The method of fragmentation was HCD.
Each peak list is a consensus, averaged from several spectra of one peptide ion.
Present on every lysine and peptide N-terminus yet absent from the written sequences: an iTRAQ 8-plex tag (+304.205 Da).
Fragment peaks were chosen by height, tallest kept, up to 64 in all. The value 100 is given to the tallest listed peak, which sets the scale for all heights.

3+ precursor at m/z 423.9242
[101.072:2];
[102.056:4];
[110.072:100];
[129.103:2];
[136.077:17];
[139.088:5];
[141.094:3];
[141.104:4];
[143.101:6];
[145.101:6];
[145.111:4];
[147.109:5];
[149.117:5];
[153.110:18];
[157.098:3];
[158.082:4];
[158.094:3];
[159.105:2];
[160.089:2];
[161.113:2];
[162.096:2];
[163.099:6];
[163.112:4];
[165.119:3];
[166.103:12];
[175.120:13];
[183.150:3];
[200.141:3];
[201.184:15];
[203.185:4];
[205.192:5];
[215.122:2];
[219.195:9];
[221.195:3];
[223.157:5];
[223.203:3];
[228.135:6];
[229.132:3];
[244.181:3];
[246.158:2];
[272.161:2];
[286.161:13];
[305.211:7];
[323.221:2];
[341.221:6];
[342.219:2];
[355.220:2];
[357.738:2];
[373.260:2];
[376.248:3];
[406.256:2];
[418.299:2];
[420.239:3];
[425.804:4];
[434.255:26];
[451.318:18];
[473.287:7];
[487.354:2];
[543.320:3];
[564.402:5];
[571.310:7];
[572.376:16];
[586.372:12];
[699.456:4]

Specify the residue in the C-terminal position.
Arginine [R].

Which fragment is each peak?
175.120	y1
246.158	y2
473.287	y4
586.372	y5
699.456	y6
434.255	b1
571.310	b2
286.161	b2^2
158.094	y1-17
229.132	y2-17
342.219	y3-17
406.256	a1
543.320	a2
200.141	int. IN-28
228.135	int. IN
341.221	int. IIN
102.056	immonium E
110.072	immonium H
305.211	tag ion

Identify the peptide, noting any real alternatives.
EHIINLAR
Certainty: 99%
Alternative assignments: nothing close